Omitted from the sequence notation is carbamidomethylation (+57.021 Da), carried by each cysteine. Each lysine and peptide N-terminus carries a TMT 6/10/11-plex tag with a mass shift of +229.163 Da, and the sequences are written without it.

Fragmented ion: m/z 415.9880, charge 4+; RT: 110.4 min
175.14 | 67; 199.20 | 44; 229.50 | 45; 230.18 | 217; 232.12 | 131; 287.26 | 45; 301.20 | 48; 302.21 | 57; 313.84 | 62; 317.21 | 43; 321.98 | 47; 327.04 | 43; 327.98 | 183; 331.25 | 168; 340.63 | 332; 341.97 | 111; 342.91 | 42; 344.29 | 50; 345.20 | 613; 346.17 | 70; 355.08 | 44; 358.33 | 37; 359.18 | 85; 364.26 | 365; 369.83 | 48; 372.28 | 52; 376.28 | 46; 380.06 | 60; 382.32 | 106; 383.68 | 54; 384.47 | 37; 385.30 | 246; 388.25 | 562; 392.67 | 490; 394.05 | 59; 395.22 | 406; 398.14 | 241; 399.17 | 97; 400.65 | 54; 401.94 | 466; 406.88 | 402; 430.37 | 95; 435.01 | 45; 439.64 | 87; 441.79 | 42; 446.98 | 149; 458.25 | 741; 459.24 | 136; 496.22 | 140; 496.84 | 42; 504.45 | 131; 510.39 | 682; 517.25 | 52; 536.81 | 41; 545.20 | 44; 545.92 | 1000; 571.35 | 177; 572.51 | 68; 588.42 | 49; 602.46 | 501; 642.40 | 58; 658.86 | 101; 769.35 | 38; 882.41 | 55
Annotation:
175.14 y1
232.12 y2
321.98 y6²⁺
327.98 b4²⁺ or y3-NH3
331.25 a1
340.63 b7³⁺
345.20 y3
359.18 b1
364.26 b8³⁺
382.32 y10³⁺
385.30 b5²⁺
388.25 a2
398.14 b2-H2O
401.94 b9³⁺
439.64 b10³⁺
441.79 b6²⁺
446.98 y8²⁺
458.25 y4
459.24 y4 isotope
504.45 y9²⁺
510.39 b7²⁺
517.25 b3
545.92 b8²⁺
571.35 y5
572.51 y5 isotope
602.46 b9²⁺
642.40 y6
658.86 b10²⁺
769.35 b5
882.41 b6
Assignment: EGTHDIHALILGR
Chance of being right: 0.99
Modifications: only the fixed ones | Formula: C70[13C]4H122N21[15N]O21 | Theoretical neutral mass: 1659.9259 Da | Explained intensity: 70% | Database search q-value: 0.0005 | Species: Rattus norvegicus | Cleavage: one end was not made by the enzyme

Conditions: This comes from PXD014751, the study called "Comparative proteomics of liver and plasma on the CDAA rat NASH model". Organism of origin: Rattus norvegicus. Sample conditions: strain: Han Wistar (RjHan:WI); time: 12 weeks on diet; diet: CDAA and CSAA animals mixed in one TMT plex. Proteins were cut into peptides with trypsin. Fragmentation by CID; spectra measured on Orbitrap Fusion Lumos. Fragments were measured at unit resolution, so match them within 0.5 m/z.